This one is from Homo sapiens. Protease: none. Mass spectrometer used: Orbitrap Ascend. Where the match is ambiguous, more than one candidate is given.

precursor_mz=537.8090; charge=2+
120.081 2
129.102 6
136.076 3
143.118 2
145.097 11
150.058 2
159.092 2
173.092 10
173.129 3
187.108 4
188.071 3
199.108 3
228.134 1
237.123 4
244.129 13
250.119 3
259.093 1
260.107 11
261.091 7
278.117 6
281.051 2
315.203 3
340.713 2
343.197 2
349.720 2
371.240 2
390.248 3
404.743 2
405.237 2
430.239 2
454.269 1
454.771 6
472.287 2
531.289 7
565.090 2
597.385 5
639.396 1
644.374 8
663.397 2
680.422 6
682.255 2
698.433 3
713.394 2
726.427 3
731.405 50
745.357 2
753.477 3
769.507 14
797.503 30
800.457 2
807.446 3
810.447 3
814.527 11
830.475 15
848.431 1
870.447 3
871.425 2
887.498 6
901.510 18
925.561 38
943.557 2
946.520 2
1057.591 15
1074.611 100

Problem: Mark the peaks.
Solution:
150.058	y1
278.117	y2
946.520	y8
597.385	b5
698.433	b6
349.720	b6++
797.503	b7
925.561	b8
260.107	y2-H2O
261.091	y2-NH3
680.422	b6-H2O
340.713	b6-H2O++
390.248	b7-H2O++
454.771	b8-NH3++
769.507	a7
1074.611	parent
343.197	internal-QLT

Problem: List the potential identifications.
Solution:
#1 KARQLTVQM (0.99)